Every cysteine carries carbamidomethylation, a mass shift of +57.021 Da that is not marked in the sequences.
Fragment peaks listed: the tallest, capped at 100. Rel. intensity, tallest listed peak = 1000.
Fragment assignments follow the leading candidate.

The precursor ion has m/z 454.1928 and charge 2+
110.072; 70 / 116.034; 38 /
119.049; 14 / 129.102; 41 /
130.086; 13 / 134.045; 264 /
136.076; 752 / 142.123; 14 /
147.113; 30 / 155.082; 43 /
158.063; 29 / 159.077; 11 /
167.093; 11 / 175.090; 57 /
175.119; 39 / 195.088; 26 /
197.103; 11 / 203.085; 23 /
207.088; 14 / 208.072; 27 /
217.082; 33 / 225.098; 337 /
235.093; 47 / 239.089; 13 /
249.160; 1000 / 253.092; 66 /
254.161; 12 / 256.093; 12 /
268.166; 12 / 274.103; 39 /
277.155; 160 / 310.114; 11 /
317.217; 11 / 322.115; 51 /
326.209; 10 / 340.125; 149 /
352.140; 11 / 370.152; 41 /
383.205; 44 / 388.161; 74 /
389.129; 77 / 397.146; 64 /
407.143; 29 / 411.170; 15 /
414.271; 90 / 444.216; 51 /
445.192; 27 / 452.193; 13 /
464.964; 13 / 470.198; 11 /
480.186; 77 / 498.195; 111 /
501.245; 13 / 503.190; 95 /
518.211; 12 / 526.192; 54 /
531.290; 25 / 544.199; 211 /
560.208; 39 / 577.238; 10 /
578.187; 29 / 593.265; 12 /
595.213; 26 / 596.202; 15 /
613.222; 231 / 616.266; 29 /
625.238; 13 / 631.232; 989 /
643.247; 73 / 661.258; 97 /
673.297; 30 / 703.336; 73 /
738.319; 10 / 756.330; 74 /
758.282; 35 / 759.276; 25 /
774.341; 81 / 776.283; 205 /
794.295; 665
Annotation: 134.045 is y1+; 235.093 is y2+; 407.143 is y4+; 544.199 is y5+; 631.232 is y6+; 794.295 is y7+; 277.155 is b2+; 501.245 is b4+; 616.266 is b5+; 673.297 is b6+; 774.341 is b7+; 116.034 is y1-H2O+; 217.082 is y2-H2O+; 274.103 is y3-H2O+; 389.129 is y4-H2O+; 526.192 is y5-H2O+; 613.222 is y6-H2O+; 776.283 is y7-H2O+; 756.330 is b7-H2O+; 249.160 is a2+; 445.192 is precursor-H2O++; 159.077 is int(GT); 197.103 is int(SH-CO); 207.088 is int(SH-H2O); 225.098 is int(SH); 253.092 is int(HD); 310.114 is int(HDG); 322.115 is int(SHD-H2O); 340.125 is int(SHD); 370.152 is int(YSH-H2O); 388.161 is int(YSH); 397.146 is int(SHDG); 503.190 is int(YSHD); 110.072 is immonium H; 136.076 is immonium Y
Proposed peptides:
- IYSHDGTD 0.99
Intensity explained: 82%
Bond coverage: 7 of 7
Source protein: UDP-glucose:glycoprotein glucosyltransferase 1 (UGGT1, Q9NYU2)
Protein positions: 1178-1185

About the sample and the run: The sample was sourced from Homo sapiens. Fragmentation by HCD.